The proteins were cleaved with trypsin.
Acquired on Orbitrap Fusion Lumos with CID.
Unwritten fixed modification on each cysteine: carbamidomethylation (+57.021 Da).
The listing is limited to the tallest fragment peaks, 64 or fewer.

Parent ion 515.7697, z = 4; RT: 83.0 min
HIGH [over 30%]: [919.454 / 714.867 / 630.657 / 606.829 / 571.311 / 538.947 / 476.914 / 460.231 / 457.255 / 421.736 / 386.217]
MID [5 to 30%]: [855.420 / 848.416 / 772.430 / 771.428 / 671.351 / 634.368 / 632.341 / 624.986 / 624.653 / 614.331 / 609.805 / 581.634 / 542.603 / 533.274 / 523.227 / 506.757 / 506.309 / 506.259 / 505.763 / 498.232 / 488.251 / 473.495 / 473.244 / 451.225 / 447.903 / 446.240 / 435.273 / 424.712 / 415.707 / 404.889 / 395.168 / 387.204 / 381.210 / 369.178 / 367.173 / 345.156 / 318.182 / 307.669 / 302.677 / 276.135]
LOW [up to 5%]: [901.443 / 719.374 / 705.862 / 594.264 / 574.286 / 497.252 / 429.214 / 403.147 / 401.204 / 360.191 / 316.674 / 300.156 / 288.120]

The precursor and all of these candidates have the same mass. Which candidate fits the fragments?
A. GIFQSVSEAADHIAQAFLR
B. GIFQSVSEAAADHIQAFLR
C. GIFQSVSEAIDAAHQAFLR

GIFQSVSEAIDAAHQAFLR, option C. Matched ions (b and y): 21 for A, 21 for B and 25 for C.

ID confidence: confident, 99%
Assigned peaks: 435.27 -> y3, 506.31 -> y4, 634.37 -> y5, 771.43 -> y6, 386.22 -> y6++, 421.74 -> y7++, 457.26 -> y8++, 571.31 -> y10++, 381.21 -> y10+++, 606.83 -> y11++, 404.89 -> y11+++, 671.35 -> y12++, 447.90 -> y12+++, 714.87 -> y13++, 476.91 -> y13+++, 538.95 -> y15+++, 581.63 -> y16+++, 630.66 -> y17+++, 473.24 -> y17++++, 318.18 -> b3, 446.24 -> b4, 533.27 -> b5, 632.34 -> b6, 719.37 -> b7, 848.42 -> b8, 919.45 -> b9, 505.76 -> y9-H2O++, 506.26 -> y9-NH3++, 705.86 -> y13-H2O++, 429.21 -> b4-NH3, 614.33 -> b6-H2O, 901.44 -> b9-H2O, 276.14 -> internal-FQ, 288.12 -> internal-SEA, 300.16 -> internal-AID, 395.17 -> internal-DAAH, 401.20 -> internal-SEAI, 473.50 -> y17++++ isotope, 506.76 -> y9-NH3++ isotope